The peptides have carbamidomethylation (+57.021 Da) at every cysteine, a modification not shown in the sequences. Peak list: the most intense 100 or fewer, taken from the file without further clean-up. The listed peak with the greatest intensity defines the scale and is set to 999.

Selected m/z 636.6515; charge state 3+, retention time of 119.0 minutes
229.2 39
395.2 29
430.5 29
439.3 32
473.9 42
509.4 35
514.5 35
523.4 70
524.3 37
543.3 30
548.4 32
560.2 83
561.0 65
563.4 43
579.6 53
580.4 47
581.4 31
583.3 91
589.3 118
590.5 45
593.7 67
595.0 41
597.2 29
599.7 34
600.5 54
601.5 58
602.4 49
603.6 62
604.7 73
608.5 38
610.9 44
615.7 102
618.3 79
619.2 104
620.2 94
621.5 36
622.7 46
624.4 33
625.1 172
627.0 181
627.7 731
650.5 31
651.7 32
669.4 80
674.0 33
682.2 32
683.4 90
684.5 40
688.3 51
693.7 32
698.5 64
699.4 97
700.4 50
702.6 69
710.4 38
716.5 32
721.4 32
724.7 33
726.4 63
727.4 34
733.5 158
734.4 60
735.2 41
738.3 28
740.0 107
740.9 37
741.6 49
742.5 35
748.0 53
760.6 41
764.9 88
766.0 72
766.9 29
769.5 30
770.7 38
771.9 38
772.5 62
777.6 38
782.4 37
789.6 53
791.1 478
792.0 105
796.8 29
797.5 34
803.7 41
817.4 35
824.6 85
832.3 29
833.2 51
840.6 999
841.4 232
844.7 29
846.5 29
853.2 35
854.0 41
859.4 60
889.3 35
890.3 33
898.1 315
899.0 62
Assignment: LDVDQELALEMFKDNK, probability 0.99
Mods: none | Formula: C83H134N20O29S | Precursor mass error: -1.0 ppm | Bond coverage: 5 of 15 | Stretches of unproven order: Q5-D14, N15-K16
Peak annotations: 229.2 = b2, 683.4 = b6-17, 684.5 = b6-17 M+1, 733.5 = y12^2, 791.1 = y13^2, 824.6 = b14^2, 840.6 = y14^2, 898.1 = y15^2

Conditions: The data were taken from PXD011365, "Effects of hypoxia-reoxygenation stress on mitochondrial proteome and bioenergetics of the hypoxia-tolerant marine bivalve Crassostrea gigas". Source species: Magallana gigas. Experimental condition: material: gill mitochondria; extract: phosphoprotein-enriched mitochondrial proteins. Proteolysis: trypsin. Ions fragmented via CID. Fragment m/z values are accurate only to about 0.5.